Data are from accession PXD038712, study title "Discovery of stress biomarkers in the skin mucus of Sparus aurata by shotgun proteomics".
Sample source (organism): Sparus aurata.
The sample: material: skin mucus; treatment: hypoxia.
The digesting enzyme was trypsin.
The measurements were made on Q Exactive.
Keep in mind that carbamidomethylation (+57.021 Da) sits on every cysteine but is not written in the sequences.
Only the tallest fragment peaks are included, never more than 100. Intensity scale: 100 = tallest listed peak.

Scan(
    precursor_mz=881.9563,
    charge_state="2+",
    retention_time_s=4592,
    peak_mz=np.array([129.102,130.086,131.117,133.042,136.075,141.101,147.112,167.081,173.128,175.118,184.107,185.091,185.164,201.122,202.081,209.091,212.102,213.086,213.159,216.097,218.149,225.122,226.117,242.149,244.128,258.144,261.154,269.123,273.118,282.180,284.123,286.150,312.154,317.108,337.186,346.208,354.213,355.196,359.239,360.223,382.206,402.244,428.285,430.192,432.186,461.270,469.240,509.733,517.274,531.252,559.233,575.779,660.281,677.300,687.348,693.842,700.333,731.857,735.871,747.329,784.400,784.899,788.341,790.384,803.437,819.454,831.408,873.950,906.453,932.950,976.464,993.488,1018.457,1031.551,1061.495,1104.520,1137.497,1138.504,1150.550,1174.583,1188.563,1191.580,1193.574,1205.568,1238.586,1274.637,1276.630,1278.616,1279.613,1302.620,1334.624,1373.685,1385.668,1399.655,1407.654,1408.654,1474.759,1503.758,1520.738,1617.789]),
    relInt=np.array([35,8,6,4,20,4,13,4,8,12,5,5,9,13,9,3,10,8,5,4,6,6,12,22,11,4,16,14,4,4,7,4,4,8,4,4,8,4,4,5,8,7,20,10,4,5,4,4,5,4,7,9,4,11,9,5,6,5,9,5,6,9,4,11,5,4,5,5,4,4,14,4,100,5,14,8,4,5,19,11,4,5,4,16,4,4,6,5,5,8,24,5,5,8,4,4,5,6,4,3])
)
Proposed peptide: GLRDNFQTEIQTVNK 90%
Chemical formula: C75H123N23O26
Precursor mass error: -1.7 ppm
Share of listed intensity explained: 16%
Cleavages seen: 7 of 14
Source protein: Aspartate--tRNA ligase, cytoplasmic (DARS1, A0A671XKG4)
Organism: Sparus aurata
Fragment assignments: {"129.102": "y1-H2O", "261.154": "y2", "1061.495": "b9", "147.112": "y1", "1174.583": "b10", "244.128": "y2-NH3", "130.086": "y1-NH3", "461.270": "y4", "360.223": "y3", "1385.668": "b12-H2O", "831.408": "b7", "531.252": "b9 2+"}
Probable second peptide in the scan: SDYPNGIPECGTDALR (2+, m/z 882.90): y1 175.118, y3 359.239, b7 747.329, y9 1018.457, y11 1188.563, y13 1399.655